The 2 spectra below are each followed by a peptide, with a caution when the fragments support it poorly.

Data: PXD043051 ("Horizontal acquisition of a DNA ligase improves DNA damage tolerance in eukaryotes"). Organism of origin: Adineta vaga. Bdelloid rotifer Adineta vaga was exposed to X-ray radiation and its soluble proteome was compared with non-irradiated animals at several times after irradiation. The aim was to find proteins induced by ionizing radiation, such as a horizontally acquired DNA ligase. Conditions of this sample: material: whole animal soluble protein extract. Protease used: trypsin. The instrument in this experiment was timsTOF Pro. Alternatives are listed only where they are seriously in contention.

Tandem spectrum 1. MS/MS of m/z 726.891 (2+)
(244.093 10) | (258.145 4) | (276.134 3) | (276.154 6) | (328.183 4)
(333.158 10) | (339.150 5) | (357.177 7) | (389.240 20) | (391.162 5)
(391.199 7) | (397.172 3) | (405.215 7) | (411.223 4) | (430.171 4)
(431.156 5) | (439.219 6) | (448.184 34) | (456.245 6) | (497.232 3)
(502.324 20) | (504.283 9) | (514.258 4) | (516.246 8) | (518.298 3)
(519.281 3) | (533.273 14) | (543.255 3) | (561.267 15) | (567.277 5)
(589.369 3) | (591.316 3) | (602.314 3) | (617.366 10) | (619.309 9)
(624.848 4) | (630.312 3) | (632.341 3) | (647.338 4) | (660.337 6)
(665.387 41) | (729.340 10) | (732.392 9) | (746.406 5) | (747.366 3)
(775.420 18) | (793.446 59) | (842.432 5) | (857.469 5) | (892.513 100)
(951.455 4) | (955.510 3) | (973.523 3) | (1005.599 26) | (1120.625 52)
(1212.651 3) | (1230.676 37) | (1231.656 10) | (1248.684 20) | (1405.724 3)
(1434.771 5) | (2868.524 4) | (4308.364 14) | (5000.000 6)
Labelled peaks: 276.154 y2+ +EK, 389.240 y3+ +L, 502.324 y4+ +L, 665.387 y5+ +Y, 793.446 y6+ +Q, 892.513 y7+ +V, 1005.599 y8+ +I, 1120.625 y9+ +D, 1248.684 y10+ +Q, 624.848 y10++, 333.158 b3+ +GFQ, 448.184 b4+ +D, 561.267 b5+ +I, 660.337 b6+ +V, 951.455 b8+ +QY, 258.145 y2-H2O+, 1230.676 y10-H2O+, 1231.656 y10-NH3+, 430.171 b4-H2O+, 431.156 b4-NH3+, 543.255 b5-H2O+, 533.273 a5+, 632.341 a6+, 244.093 int. QD, 276.134 int. FQ, 357.177 int. QDI, 391.162 int. FQD, 391.199 int. VQY, 405.215 int. QYL, 456.245 int. QDIV, 504.283 int. IVQY, 518.298 int. QYLL, 519.281 int. YLLE
Peptide matches:
1) GFQDIVQYLLEK	0.65
2) GFQDIVQYLIEK	0.35
Leucine and isoleucine cannot be told apart here.

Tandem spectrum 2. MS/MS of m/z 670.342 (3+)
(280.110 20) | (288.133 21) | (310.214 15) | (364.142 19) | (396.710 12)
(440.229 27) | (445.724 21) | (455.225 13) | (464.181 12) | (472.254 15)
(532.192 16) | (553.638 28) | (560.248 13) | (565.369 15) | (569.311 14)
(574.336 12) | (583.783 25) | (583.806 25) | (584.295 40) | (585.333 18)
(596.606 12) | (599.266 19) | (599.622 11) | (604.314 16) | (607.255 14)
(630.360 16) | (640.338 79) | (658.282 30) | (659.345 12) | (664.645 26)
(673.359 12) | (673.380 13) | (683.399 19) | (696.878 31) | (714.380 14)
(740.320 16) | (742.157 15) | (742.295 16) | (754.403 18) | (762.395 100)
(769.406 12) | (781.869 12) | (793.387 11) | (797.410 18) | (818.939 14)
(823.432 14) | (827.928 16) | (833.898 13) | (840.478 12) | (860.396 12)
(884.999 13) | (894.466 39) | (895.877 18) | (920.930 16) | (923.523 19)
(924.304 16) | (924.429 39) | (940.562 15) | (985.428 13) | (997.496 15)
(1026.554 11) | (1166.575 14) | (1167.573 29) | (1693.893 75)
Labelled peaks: 472.254 y4+, 585.333 y5+ +I, 823.432 y7+ +HT, 1166.575 y10+ +DEV, 583.783 y10++, 640.338 y11++ +L, 696.878 y12++ +I, 762.395 y13++ +M, 818.939 y14++ +L, 1693.893 y15+ +G, 455.225 y4-NH3+, 599.266 b5-H2O+, 288.133 a2+
Peptide matches:
1) EWGLMILDEVHTIPAER	0.65
2) EWGLMLLDEVHTIPAER	0.35
Leucine and isoleucine cannot be told apart here.